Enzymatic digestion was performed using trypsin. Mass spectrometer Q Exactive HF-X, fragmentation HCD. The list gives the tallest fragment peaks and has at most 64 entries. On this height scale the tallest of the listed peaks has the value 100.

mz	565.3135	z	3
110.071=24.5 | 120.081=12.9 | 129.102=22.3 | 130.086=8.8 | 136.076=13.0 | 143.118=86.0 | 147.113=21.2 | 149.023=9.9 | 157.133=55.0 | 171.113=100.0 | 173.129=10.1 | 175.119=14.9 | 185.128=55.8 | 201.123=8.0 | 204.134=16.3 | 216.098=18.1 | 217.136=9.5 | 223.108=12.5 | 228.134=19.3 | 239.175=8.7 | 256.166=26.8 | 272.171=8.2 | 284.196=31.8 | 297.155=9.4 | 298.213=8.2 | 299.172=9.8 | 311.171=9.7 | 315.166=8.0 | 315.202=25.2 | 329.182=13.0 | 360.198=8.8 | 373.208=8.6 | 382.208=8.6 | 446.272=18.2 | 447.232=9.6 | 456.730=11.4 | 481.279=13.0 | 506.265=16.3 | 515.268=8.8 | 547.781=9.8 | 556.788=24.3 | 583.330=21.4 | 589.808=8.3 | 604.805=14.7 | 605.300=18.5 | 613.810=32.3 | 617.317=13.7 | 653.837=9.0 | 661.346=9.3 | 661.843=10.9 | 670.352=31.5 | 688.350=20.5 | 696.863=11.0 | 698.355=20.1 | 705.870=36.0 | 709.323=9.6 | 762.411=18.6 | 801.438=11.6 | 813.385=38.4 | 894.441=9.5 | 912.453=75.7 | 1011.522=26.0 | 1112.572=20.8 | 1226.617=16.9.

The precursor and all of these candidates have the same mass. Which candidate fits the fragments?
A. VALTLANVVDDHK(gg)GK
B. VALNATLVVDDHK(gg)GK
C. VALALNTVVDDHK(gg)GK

(C)
Per candidate, the matched b and y ions number 14 for A, 14 for B and 19 for C.

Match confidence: confident
Matched peaks:
110.071  imm. H
129.102  y1-H2O
130.086  y1-NH3
143.118  a2
147.113  y1
157.133  int. AL-CO
171.113  b2
173.129  int. TV-CO
185.128  int. AL
201.123  int. TV
204.134  y2
216.098  int. NT
228.134  int. LN
256.166  int. ALA
284.196  b3
297.155  int. NTV-H2O
298.213  int. LAL
299.172  int. ALN
311.171  int. LNT-H2O
315.166  int. NTV
329.182  int. LNT
446.272  y3
456.730  y7 2+
506.265  y8 2+
547.781  y9-H2O 2+
556.788  y9 2+
583.330  y4
604.805  y10-H2O 2+
605.300  y10-NH3 2+
613.810  y10 2+
661.346  y11-H2O 2+
661.843  y11-NH3 2+
670.352  y11 2+
696.863  y12-H2O 2+
698.355  y5
705.870  y12 2+
762.411  y13 2+
813.385  y6
894.441  y7-H2O
912.453  y7
1011.522  y8
1112.572  y9
1226.617  y10